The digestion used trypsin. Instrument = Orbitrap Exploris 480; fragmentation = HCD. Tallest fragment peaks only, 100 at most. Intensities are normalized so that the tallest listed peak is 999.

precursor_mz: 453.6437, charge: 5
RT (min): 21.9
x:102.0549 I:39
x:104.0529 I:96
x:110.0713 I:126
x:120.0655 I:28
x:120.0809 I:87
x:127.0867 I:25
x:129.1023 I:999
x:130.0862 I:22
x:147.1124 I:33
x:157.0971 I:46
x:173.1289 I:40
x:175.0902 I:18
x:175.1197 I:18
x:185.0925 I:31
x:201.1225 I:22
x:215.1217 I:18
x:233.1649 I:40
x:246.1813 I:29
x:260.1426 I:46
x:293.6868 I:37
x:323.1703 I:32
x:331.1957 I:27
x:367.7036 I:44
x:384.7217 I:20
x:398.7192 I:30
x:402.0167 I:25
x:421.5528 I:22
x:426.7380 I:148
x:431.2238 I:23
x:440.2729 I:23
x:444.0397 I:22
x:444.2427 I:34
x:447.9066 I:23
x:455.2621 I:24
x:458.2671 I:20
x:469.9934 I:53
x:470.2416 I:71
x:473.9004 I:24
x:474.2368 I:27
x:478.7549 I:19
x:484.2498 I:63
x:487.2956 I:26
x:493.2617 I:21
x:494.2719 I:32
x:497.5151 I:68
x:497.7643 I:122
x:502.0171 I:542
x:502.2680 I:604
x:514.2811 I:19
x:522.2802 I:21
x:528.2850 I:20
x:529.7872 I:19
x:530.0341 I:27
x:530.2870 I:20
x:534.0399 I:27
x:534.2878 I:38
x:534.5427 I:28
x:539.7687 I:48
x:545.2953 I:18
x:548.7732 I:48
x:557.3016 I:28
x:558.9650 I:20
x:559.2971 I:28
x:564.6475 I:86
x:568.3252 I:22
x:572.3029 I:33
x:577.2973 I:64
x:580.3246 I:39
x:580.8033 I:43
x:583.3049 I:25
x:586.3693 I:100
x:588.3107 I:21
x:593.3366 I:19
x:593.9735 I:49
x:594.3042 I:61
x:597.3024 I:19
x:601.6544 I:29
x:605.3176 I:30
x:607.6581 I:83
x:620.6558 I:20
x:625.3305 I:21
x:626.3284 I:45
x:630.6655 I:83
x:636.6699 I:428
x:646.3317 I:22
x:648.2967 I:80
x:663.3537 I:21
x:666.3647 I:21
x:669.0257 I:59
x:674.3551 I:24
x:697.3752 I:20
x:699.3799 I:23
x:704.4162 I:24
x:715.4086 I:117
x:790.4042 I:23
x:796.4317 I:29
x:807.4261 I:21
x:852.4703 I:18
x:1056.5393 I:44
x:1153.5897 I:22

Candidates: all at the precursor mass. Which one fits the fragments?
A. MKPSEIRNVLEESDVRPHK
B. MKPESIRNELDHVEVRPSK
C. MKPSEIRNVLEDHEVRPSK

(C)

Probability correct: 99%
Peak labels: 102.0549 E immonium | 104.0529 M immonium | 110.0713 H immonium | 129.1023 y1-H2O | 130.0862 y1-NH3 | 147.1124 y1 | 157.0971 y3-H2O^2 | 260.1426 b2 | 293.6868 y5^2 | 323.1703 y8^3 | 331.1957 y3 | 426.7380 y7^2 | 470.2416 b8-NH3^2 | 478.7549 b8^2 | 484.2498 y8^2 | 487.2956 y4 | 522.2802 internal HEVR | 528.2850 b9^2 | 539.7687 y9-H2O^2 | 548.7732 y9^2 | 564.6475 y14^3 | 586.3693 y5 | 605.3176 y10^2 | 607.6581 y15^3 | 636.6699 y16^3 | 646.3317 y11-NH3^2 | 669.0257 y17^3 | 715.4086 y6 | 852.4703 y7